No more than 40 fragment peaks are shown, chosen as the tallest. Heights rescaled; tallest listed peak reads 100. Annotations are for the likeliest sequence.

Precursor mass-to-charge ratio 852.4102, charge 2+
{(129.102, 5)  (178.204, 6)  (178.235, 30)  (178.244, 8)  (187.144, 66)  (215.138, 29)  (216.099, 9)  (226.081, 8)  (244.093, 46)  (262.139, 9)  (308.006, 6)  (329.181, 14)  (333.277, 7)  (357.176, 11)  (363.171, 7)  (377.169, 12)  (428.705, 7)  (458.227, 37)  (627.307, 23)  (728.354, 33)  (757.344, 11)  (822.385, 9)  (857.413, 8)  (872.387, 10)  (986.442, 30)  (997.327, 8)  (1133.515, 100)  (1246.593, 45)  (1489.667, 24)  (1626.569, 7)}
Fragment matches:
- y2, 262.139
- y3, 377.169
- y5, 627.307
- y6, 728.354
- y7, 857.413
- y8, 986.442
- y9, 1133.515
- y10, 1246.593
- y12, 1489.667
- b2, 215.138
- b3, 329.181
- b4, 458.227
- y1-H2O, 129.102
- a2, 187.144
- internal NE-CO, 216.099
- internal NE-H2O, 226.081
- internal NE, 244.093
- internal LNE, 357.176
ID: TLNEIFEETHLN(deam)DK [0.95]
PTMs: deamidation on N12
Elemental formula: C74H114N18O28
Theoretical neutral mass: 1702.8050 Da
Backbone bonds with an ion: 10 of 13
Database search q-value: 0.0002
Species: Trichoplusia ni
Residues the ladder does not order: T1-L2, H10-L11, D13-K14

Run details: Species listed for the study: Spodoptera frugiperda and Trichoplusia ni. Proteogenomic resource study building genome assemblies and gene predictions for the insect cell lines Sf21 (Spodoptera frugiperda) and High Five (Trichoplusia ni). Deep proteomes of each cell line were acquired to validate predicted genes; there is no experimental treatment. The sample: strain: High Five; material: cells; extract: tryptic peptides, high pH reversed-phase prefractionated; method: MaxQuant Andromeda peak list, HCD FTMS. The sample was digested using trypsin. Fragment peaks have been charge-reduced to 1+ wherever their charge could be determined.